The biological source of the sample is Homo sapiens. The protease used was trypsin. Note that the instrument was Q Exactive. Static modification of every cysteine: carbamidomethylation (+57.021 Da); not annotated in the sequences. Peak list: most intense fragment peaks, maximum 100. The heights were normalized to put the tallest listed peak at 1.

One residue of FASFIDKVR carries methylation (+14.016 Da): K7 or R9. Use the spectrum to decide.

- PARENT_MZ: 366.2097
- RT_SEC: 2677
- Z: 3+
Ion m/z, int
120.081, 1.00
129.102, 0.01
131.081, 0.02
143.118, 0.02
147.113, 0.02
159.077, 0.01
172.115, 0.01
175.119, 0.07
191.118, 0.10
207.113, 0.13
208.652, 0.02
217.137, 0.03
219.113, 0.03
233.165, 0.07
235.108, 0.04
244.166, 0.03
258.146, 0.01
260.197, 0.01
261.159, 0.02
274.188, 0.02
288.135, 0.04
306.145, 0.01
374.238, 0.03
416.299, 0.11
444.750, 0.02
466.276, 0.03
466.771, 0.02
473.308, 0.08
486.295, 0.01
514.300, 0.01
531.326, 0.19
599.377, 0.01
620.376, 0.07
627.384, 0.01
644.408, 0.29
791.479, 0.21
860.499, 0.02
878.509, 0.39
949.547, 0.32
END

Checked against y1 at 175.119 and y2 at 274.188: K7 fits, no fit for R9. The residue carrying it is K7: FASFIDK(me)VR.

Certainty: fairly high
Assignments: 120.081 is imm F, 131.081 is AS-CO internal, 159.077 is AS internal, 175.119 is y1, 191.118 is a2, 207.113 is SF-CO internal, 208.652 is y3(2+), 219.113 is b2, 233.165 is FI-CO internal, 235.108 is SF internal, 258.146 is DK(me) internal, 261.159 is FI internal, 274.188 is y2, 288.135 is b3-H2O, 306.145 is b3, 416.299 is y3, 466.276 is y8-H2O(2+), 514.300 is y4-NH3, 531.326 is y4, 627.384 is y5-NH3, 644.408 is y5, 791.479 is y6, 860.499 is y7-H2O, 878.509 is y7, 949.547 is y8